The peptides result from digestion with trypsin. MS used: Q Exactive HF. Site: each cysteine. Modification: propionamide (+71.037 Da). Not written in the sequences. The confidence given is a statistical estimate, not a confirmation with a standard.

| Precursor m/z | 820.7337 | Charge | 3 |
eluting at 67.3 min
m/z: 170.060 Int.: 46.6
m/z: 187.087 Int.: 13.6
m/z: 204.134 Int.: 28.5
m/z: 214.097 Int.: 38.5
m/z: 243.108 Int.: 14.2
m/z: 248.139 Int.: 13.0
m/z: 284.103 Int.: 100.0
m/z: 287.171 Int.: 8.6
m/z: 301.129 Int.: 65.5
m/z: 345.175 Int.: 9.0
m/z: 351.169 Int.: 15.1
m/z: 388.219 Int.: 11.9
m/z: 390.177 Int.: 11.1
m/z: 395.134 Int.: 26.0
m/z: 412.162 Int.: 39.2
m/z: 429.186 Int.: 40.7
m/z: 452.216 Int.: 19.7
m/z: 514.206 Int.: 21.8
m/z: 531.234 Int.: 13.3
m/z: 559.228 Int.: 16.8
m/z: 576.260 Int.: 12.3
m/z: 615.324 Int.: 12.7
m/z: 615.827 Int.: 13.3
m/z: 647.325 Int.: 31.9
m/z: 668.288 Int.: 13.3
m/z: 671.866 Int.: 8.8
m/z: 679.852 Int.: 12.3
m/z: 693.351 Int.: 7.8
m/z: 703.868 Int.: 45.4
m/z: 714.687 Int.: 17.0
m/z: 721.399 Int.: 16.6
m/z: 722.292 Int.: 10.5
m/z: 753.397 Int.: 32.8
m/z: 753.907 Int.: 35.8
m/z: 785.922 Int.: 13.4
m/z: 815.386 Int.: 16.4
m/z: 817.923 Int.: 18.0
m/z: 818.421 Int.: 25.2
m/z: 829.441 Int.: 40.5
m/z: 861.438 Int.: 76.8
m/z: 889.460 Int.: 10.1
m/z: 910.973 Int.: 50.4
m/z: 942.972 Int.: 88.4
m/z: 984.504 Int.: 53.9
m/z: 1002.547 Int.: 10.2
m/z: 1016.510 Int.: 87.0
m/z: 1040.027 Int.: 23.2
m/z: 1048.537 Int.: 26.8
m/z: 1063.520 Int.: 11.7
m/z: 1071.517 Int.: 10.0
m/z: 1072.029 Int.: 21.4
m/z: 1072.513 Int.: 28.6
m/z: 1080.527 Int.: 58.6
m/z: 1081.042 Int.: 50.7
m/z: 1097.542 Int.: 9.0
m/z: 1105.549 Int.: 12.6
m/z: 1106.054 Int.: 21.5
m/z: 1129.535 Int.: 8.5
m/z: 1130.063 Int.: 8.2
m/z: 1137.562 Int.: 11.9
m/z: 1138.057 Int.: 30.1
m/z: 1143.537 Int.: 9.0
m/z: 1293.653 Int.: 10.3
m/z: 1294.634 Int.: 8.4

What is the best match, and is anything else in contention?
1. WNQFYSEVLGRPTTLSETM[+15.9949]GK (confidence 99%)

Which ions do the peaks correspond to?
284.103: b2-NH3, 942.972: y17^2, 1016.510: y18^2, 861.438: y16^2, 301.129: b2, 1080.527: y10, 984.504: y18-CH4SO^2, 910.973: y17-CH4SO^2, 703.868: y13^2, 429.186: b3, 829.441: y16-CH4SO^2, 412.162: b3-NH3, 753.397: y14^2, 647.325: y12^2, 1138.057: y20^2 isotope, 204.134: y2, 818.421: y8-CH4SO, 1072.029: y19-NH3^2, 452.216: y4, 817.923: y15^2, 559.228: b4-NH3, 721.399: y14-CH4SO^2, 351.169: y3, 243.108: internal-NQ, 785.922: y15-CH4SO^2, 615.827: y12-CH4SO^2 isotope, 668.288: y6, 615.324: y12-CH4SO^2, 576.260: b4, 1137.562: y20^2, 388.219: y4-CH4SO, 390.177: internal-NQF, 722.292: b5-NH3, 1293.653: y12, 1071.517: y19-H2O^2, 671.866: y13-CH4SO^2, 287.171: y3-CH4SO

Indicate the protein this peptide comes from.
UDP-glucuronosyltransferase (LOC100140261, A0A3Q1M7T0), residues 235 to 255 (other genes whose proteins hold it: 1).

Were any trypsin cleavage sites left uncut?
It has none.

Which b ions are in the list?
b2, b3 and b4.